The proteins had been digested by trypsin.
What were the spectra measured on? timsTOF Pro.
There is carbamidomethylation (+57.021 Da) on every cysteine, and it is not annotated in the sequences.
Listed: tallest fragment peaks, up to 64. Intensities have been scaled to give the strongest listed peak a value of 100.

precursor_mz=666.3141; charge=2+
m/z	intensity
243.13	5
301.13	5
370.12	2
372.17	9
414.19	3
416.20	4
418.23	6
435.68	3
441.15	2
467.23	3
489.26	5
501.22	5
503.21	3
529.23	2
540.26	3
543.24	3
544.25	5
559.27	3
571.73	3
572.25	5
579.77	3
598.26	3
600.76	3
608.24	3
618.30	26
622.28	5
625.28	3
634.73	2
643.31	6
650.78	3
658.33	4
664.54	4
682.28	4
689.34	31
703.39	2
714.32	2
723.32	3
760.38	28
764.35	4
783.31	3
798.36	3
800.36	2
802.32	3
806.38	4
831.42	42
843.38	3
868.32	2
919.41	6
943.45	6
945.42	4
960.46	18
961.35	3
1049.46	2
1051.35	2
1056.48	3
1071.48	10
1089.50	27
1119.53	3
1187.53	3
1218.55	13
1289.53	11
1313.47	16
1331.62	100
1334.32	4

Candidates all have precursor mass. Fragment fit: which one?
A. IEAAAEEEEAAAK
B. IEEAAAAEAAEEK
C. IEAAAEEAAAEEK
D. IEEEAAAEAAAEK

The answer is D. Matched b and y ions stand at 6 for A, 5 for B, 5 for C and 15 for D.

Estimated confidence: 0.99
Marked peaks:
m/z 418.23: y4
m/z 489.26: y5
m/z 618.30: y6
m/z 689.34: y7
m/z 760.38: y8
m/z 831.42: y9
m/z 416.20: y9 2+
m/z 960.46: y10
m/z 1089.50: y11
m/z 1218.55: y12
m/z 243.13: b2
m/z 372.17: b3
m/z 501.22: b4
m/z 572.25: b5
m/z 714.32: b7
m/z 843.38: b8
m/z 1056.48: b11
m/z 943.45: y10-NH3
m/z 1071.48: y11-H2O
m/z 600.76: y12-H2O 2+
m/z 625.28: b6-H2O
m/z 1331.62: precursor